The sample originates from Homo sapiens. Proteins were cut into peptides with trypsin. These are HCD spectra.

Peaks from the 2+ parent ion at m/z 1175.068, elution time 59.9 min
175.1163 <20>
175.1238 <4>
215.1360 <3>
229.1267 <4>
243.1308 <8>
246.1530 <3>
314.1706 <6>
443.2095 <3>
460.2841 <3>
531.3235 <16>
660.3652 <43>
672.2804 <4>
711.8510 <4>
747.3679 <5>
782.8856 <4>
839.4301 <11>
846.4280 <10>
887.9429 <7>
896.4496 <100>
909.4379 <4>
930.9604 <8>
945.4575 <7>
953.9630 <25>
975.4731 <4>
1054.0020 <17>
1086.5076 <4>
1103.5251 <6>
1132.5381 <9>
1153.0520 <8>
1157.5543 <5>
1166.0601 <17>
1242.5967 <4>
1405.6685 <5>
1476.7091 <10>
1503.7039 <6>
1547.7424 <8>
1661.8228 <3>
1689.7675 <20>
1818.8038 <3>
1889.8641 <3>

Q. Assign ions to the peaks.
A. 175.1163 y1, 246.1530 y2, 460.2841 y4, 531.3235 y5, 660.3652 y6, 846.4280 y8, 975.4731 y9, 1103.5251 y10, 711.8510 y12++, 747.3679 y13++, 782.8856 y14++, 839.4301 y15++, 896.4496 y16++, 953.9630 y17++, 1054.0020 y19++, 243.1308 b2, 314.1706 b3, 443.2095 b4, 672.2804 b6, 1503.7039 b13, 1689.7675 b15, 1818.8038 b16, 1889.8641 b17, 229.1267 y2-NH3, 1086.5076 y10-NH3, 1242.5967 y11-NH3, 1405.6685 y12-NH3, 1476.7091 y13-NH3, 1547.7424 y14-NH3, 887.9429 y16-NH3++, 945.4575 y17-NH3++, 909.4379 b9-H2O, 215.1360 a2, 1166.0601 precursor-H2O++

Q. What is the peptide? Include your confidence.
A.
1) LEAEN[+0.9840]NLAAYRQEADEATLAR: 0.95

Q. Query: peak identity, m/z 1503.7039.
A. The signal at m/z 1503.7039 is annotated b13: the first 13 residues (LEAENNLAAYRQE), charge 1+.